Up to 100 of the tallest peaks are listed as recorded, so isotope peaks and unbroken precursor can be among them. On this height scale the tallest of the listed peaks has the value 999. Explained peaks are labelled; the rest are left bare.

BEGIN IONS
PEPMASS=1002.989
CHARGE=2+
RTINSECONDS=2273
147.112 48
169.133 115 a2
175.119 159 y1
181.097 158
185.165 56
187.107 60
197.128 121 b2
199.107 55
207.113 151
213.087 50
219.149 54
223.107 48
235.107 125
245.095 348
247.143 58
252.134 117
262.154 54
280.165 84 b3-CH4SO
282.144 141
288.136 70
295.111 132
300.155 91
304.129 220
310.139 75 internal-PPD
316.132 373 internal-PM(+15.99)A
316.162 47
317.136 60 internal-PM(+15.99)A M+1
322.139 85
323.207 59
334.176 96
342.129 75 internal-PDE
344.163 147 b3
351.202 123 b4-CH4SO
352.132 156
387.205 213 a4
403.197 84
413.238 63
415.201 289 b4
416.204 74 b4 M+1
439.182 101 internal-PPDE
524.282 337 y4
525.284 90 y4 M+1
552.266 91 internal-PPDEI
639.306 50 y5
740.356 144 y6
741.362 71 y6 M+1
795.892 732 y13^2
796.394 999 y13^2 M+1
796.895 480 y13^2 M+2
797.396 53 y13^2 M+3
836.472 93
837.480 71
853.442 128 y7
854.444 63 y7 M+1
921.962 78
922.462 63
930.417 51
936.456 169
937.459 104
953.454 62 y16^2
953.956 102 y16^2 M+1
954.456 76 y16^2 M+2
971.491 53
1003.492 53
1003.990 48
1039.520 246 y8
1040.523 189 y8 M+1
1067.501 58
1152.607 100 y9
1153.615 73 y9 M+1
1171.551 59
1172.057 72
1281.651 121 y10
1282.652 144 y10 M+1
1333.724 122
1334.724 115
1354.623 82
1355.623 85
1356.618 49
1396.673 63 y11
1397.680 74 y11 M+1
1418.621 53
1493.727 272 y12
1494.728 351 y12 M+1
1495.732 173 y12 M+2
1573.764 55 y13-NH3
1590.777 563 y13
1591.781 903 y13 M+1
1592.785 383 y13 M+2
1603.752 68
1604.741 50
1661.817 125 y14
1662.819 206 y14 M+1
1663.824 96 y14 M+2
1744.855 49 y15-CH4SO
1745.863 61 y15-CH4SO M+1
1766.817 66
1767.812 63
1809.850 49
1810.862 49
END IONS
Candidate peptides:
1) VPM(+15.99)APPDEIWITDTTFR [very strong]
Formula: C91H137N21O28S; Intensity explained: 69%; Bonds covered: 14 of 16; Order not fixed by the main ion series: T14-F16

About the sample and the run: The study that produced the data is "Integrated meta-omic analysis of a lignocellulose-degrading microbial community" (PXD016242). The sample: organism: SEM1b microbial consortium (Ruminiclostridium thermocellum, Coprothermobacter proteolyticus, Methanothermobacter thermautotrophicus and others); material: cells from culture; medium: spruce cellulose medium; time: 18 h. The digest was prepared with trypsin. Recorded with HCD fragmentation (instrument: Q Exactive).